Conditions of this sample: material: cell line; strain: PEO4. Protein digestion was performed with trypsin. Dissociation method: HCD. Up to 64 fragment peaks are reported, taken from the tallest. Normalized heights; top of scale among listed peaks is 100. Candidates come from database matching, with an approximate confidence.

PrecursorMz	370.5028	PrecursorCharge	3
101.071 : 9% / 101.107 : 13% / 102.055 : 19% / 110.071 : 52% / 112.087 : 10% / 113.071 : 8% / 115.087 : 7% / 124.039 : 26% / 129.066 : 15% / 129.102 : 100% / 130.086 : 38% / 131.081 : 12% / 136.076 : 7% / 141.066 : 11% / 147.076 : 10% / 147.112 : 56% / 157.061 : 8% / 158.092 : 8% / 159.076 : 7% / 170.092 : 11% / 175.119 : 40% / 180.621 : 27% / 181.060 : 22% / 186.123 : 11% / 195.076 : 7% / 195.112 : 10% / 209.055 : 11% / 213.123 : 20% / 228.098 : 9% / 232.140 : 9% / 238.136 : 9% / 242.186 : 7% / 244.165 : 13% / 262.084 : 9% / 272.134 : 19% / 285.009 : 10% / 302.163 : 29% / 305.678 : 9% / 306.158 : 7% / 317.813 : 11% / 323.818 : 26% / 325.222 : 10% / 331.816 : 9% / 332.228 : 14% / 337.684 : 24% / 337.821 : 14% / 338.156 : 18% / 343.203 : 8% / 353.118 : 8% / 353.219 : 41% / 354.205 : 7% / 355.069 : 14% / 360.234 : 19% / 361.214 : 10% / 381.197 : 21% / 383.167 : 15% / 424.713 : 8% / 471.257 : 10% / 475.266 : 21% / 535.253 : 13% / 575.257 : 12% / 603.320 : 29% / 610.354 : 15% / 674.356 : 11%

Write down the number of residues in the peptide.
11 residues.

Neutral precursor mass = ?
1108.487 Da = 3 × (m/z − 1.00728).

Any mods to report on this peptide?
Yep: oxidation on M2.

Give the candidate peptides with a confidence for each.
- NM[Oxidation]SSAGADGRK - 99%

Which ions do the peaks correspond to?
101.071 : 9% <?> / 101.107 : 13% <immonium K> / 102.055 : 19% <?> / 110.071 : 52% <?> / 112.087 : 10% <immonium R-NH3> / 113.071 : 8% <?> / 115.087 : 7% <?> / 124.039 : 26% <?> / 129.066 : 15% <?> / 129.102 : 100% <y1-H2O> / 130.086 : 38% <y1-NH3> / 131.081 : 12% <?> / 136.076 : 7% <?> / 141.066 : 11% <?> / 147.076 : 10% <?> / 147.112 : 56% <y1> / 157.061 : 8% <?> / 158.092 : 8% <?> / 159.076 : 7% <?> / 170.092 : 11% <?> / 175.119 : 40% <?> / 180.621 : 27% <y3^2> / 181.060 : 22% <?> / 186.123 : 11% <?> / 195.076 : 7% <?> / 195.112 : 10% <?> / 209.055 : 11% <?> / 213.123 : 20% <?> / 228.098 : 9% <?> / 232.140 : 9% <?> / 238.136 : 9% <y4^2> / 242.186 : 7% <?> / 244.165 : 13% <?> / 262.084 : 9% <b2> / 272.134 : 19% <?> / 285.009 : 10% <?> / 302.163 : 29% <y6^2> / 305.678 : 9% <?> / 306.158 : 7% <?> / 317.813 : 11% <?> / 323.818 : 26% <?> / 325.222 : 10% <?> / 331.816 : 9% <?> / 332.228 : 14% <?> / 337.684 : 24% <y7^2> / 337.821 : 14% <?> / 338.156 : 18% <?> / 343.203 : 8% <?> / 353.118 : 8% <?> / 353.219 : 41% <?> / 354.205 : 7% <?> / 355.069 : 14% <?> / 360.234 : 19% <y3> / 361.214 : 10% <?> / 381.197 : 21% <y8^2> / 383.167 : 15% <?> / 424.713 : 8% <y9^2> / 471.257 : 10% <?> / 475.266 : 21% <y4> / 535.253 : 13% <?> / 575.257 : 12% <?> / 603.320 : 29% <y6> / 610.354 : 15% <?> / 674.356 : 11% <y7>

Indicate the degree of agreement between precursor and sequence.
m/z (calc) = 370.5050; error = -5.9 ppm.

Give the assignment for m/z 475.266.
mz=475.266; ion=y4; description=the last 4 residues (DGRK), charge 1+

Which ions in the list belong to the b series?
b2.